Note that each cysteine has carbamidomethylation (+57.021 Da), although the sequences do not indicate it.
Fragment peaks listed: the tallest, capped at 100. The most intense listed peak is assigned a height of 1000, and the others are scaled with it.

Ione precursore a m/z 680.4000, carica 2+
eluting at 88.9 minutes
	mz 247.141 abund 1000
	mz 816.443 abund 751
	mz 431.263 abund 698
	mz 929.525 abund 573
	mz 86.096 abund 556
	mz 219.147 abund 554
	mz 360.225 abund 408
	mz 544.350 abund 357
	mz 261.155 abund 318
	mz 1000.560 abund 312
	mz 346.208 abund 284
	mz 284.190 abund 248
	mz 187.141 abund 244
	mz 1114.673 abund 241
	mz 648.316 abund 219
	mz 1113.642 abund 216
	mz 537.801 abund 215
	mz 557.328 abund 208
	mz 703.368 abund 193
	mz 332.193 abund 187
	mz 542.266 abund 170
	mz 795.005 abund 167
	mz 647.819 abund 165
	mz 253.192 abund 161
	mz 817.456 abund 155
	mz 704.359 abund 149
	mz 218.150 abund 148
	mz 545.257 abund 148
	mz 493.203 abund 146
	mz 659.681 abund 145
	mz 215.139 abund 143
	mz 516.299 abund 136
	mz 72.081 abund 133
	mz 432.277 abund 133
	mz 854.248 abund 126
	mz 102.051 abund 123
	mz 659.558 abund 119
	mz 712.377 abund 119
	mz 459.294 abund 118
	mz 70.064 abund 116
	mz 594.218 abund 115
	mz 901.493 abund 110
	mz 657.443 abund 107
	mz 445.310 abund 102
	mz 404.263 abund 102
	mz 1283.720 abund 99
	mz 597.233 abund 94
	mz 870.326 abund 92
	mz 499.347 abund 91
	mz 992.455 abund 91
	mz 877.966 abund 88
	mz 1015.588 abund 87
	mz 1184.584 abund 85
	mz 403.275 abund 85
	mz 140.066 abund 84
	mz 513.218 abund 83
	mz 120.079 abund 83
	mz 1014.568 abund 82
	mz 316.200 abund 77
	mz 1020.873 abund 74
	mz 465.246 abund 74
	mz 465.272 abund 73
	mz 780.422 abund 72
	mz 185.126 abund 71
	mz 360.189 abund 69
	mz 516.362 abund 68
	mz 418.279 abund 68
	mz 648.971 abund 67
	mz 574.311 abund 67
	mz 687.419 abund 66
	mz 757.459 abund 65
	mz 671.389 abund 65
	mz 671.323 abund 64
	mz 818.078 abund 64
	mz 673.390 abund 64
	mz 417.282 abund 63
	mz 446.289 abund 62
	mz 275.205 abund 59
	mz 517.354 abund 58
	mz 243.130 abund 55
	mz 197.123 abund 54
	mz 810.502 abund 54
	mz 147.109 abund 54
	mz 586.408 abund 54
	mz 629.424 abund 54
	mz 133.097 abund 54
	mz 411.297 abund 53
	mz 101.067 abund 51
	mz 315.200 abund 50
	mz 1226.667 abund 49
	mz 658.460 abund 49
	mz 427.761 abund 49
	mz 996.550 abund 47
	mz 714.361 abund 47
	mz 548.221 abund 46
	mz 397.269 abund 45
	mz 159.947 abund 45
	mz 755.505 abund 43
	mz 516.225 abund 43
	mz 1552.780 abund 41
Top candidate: VFLAIIEDLQAK
Chance of being right: 0.99
Precursor mass error: +3.3 ppm
Matched intensity: 50%
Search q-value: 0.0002
Protein: Pectin acetylesterase (L484_021346, W9SIN9)
Neutral mass: 1358.785 Da
Residues the ladder does not order: V1-F2, A11-K12
Fragment assignments: [(247.14, "b(2)"), (816.44, "y(7)"), (431.26, "b(4)"), (929.53, "y(8)"), (86.10, "Imm-L/I"), (219.15, "a(2)"), (360.23, "b(3)"), (544.35, "b(5)"), (1000.56, "y(9)"), (346.21, "y(3)"), (1113.64, "y(10)"), (557.33, "y(10)²⁺"), (703.37, "y(6)"), (332.19, "FLA internal"), (218.15, "y(2)"), (72.08, "Imm-V"), (459.29, "y(4)"), (901.49, "b(8)"), (657.44, "b(6)"), (120.08, "Imm-F"), (1014.57, "b(9)"), (465.27, "y(8)²⁺"), (185.13, "LA internal"), (574.31, "y(5)"), (671.39, "precursor-H2O²⁺"), (411.30, "LAII internal")]

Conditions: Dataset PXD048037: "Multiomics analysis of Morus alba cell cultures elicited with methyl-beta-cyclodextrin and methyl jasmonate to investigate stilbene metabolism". The sample was sourced from Morus alba. Sample details: material: suspension culture cells; extract: total protein, phenol extraction, tryptic digest; time: 24 h. Cleaved with trypsin. Acquisition details: instrument 6550 iFunnel Q-TOF LC/MS, fragmentation CID.